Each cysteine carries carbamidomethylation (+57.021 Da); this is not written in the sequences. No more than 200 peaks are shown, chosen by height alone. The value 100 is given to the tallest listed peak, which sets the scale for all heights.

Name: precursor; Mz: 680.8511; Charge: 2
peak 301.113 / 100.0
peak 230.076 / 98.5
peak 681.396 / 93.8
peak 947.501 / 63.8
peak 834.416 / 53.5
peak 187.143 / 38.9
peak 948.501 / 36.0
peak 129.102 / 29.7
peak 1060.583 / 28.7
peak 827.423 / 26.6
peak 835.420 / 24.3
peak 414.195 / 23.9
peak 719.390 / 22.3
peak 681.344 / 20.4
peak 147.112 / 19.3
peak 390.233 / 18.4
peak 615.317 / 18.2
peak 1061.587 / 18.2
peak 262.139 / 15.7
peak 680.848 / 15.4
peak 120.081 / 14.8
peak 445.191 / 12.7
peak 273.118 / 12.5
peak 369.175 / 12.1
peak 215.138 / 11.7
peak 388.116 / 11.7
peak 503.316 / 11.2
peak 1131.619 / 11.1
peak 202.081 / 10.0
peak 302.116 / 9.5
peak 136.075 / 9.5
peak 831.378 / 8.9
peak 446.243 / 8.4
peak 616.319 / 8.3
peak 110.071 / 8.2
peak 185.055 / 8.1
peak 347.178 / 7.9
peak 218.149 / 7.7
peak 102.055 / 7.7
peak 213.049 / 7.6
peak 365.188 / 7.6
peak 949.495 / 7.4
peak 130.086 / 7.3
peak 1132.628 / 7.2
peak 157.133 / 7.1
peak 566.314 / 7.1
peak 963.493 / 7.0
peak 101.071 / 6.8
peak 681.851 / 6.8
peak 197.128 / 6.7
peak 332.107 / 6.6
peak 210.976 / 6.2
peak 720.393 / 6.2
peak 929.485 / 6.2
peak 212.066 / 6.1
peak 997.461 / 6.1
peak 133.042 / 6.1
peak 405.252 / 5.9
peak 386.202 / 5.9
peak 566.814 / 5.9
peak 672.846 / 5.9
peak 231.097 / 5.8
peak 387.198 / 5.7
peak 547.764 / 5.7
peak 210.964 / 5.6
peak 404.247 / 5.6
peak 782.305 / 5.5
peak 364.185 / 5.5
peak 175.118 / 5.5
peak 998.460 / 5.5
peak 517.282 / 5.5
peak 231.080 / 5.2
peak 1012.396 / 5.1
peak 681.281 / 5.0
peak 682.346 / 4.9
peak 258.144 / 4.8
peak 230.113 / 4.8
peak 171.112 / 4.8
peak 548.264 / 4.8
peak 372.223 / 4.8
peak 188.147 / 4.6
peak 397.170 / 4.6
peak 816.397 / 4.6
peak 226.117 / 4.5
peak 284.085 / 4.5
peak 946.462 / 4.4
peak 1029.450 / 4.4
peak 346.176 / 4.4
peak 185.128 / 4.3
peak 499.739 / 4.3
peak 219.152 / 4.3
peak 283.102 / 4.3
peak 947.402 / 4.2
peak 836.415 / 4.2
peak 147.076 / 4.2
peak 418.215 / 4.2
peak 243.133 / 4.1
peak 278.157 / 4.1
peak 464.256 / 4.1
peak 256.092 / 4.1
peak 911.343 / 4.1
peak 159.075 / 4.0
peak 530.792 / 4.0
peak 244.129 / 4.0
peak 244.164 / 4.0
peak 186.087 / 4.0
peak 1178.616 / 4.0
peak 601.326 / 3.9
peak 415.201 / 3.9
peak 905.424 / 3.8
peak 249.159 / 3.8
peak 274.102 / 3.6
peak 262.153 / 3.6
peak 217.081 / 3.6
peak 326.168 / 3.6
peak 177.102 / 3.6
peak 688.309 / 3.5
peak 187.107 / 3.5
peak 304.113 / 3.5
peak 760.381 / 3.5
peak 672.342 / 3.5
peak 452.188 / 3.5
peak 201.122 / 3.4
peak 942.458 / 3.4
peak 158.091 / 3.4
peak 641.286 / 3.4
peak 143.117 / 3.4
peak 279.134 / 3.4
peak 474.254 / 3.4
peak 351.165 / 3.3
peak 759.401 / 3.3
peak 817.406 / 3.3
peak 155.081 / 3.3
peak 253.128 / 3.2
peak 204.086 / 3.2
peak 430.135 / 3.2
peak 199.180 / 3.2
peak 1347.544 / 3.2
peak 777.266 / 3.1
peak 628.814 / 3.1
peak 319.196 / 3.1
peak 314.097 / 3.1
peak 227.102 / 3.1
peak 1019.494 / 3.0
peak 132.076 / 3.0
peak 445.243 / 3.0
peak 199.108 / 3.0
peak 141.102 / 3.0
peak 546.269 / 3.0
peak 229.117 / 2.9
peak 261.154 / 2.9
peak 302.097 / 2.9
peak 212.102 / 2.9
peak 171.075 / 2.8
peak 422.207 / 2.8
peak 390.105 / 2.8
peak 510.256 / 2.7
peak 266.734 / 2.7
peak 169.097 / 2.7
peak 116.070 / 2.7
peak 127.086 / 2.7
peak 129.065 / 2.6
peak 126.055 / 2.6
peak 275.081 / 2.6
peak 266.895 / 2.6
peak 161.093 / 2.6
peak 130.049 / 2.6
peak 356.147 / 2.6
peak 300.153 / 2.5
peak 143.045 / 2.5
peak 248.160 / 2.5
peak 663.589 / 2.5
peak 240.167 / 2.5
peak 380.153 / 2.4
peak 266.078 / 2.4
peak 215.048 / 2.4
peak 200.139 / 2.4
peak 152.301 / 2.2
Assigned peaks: 147.112: y1+ +K, 262.139: y2+ +D, 390.233: y3+ +K, 503.316: y4+ +I, 719.390: y6+ +SE, 834.416: y7+ +D, 947.501: y8+ +L, 474.254: y8++, 1060.583: y9+ +L, 530.792: y9++, 1131.619: y10+ +A, 566.314: y10++, 230.076: b2+ +DN, 301.113: b3+ +A, 414.195: b4+ +L, 129.102: y1-H2O+, 130.086: y1-NH3+, 244.129: y2-H2O+, 372.223: y3-H2O+, 929.485: y8-H2O+, 212.066: b2-H2O+, 213.049: b2-NH3+, 283.102: b3-H2O+, 284.085: b3-NH3+, 397.170: b4-NH3+, 510.256: b5-NH3+, 202.081: a2+, 273.118: a3+, 386.202: a4+, 680.848: prec++, 157.133: int AL-CO, 158.091: int NA-CO, 185.128: int AL, 186.087: int NA, 201.122: int LD-CO, 215.138: int EI-CO, 217.081: int SE, 229.117: int LD, 243.133: int EI, 314.097: int DSE-H2O, 332.107: int DSE, 445.191: int LDSE, 102.055: imm E, 231.080: b2+ M+1, 302.116: b3+ M+1, 415.201: b4+ M+1, 566.814: y10++ M+1, 681.344: prec++ M+1, 681.851: prec++ M+2, 720.393: y6+ M+1, 835.420: y7+ M+1, 836.415: y7+ M+2, 948.501: y8+ M+1, 1061.587: y9+ M+1, 1132.628: y10+ M+1
Peptide matches: {"DNALLDSEIKDK": "firm, 99%"}
Monoisotopic mass: 1359.6882 Da | Error: -0.4 ppm | Bonds covered: 9 of 11

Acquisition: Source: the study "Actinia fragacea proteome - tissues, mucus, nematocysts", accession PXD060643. Organism of origin: Actinia fragacea. The proteins were cleaved with trypsin. Which instrument? Q Exactive HF.